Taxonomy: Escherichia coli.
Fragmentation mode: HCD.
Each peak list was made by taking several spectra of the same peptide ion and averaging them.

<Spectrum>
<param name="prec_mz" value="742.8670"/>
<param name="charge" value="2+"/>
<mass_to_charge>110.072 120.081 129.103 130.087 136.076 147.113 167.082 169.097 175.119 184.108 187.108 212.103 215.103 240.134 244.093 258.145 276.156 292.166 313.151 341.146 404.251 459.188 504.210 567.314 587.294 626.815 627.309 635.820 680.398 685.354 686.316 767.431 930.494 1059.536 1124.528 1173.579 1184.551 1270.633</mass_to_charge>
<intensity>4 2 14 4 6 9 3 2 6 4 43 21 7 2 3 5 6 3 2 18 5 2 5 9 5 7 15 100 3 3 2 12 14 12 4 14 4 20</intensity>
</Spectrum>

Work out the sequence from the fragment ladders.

Precursor m/z = 742.8670, charge = 2+, neutral mass = 1483.719 Da.

y series | from C-terminus | start H2O + H+ (19.018):
y1 147.113: +128.095 = K
y2 276.156: +129.043 = E
y3 404.251: +128.095 = K
y4 567.314: +163.063 = Y
y5 680.398: +113.084 = L/I
y6 767.431: +87.033 = S
y7 930.494: +163.063 = Y
y8 1059.536: +129.042 = E
y9 1173.579: +114.043 = N
y10 1270.633: +97.054 = P
End of the y ladder to MH+: 214.09 = a gap consistent with D + V

Together the steps give [214.09]PNEYSLYKEK, with each open stretch written as its mass. Each L may be isoleucine.

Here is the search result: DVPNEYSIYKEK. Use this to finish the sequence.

Gap 214.09 -> DV (214.095)
Calculated mass 1483.719 Da; observed 1483.719 Da.

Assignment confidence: 0.99
Assigned peaks:
- y_1-H2O, 129.103
- y_1-NH3, 130.087
- imm Y, 136.076
- y_1, 147.113
- int. PN-CO, 184.108
- a_2, 187.108
- int. PN, 212.103
- b_2, 215.103
- int. NE, 244.093
- y_2-H2O, 258.145
- y_2, 276.156
- int. YK, 292.166
- int. PNE, 341.146
- y_3, 404.251
- int. PNEY, 504.210
- y_4, 567.314
- y_9++, 587.294
- y_10-H2O++, 626.815
- y_10-NH3++, 627.309
- y_10++, 635.820
- y_5, 680.398
- y_11++, 685.354
- y_6, 767.431
- y_7, 930.494
- y_8, 1059.536
- y_9, 1173.579
- y_10, 1270.633